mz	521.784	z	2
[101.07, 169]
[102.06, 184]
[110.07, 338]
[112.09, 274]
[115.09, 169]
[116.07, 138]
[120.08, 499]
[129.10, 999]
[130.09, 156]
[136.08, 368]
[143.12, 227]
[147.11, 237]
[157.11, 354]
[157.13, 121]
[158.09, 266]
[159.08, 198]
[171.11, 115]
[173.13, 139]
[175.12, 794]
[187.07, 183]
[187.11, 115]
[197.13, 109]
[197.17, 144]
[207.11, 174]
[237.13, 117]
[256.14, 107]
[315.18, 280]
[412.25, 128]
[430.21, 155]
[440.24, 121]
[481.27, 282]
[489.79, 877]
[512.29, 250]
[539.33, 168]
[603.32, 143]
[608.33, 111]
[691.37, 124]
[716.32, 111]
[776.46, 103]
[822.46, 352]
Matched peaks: y1 +R at 175.12, y5 at 603.32, b3 +RPW at 440.24, b5 +PA at 608.33, y1-H2O at 157.11, y1-NH3 at 158.09, y5-CH4SO at 539.33, y7-CH4SO at 822.46, b2-NH3 at 237.13, b6-CH4SO at 691.37, a3 at 412.25, p-CH4SO++ at 489.79, imm. R-NH3 at 112.09
Best hit: RPWPAM(ox)IR
Match confidence: 0.90
Alternative assignments: none close
Modified residues: oxidation on M6
Monoisotopic mass: 1041.5542 Da
Share of listed intensity explained: 39%
Bonds covered: 3 of 7
Residues the ladder does not order: R1-W3, P4-A5, M6-I7

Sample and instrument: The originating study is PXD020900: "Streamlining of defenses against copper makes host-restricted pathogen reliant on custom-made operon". Source organism: Bordetella bronchiseptica. The sample: material: cells; medium: Stainer-Scholte medium. Proteolysis was carried out with trypsin. For these measurements the instrument was Q Exactive.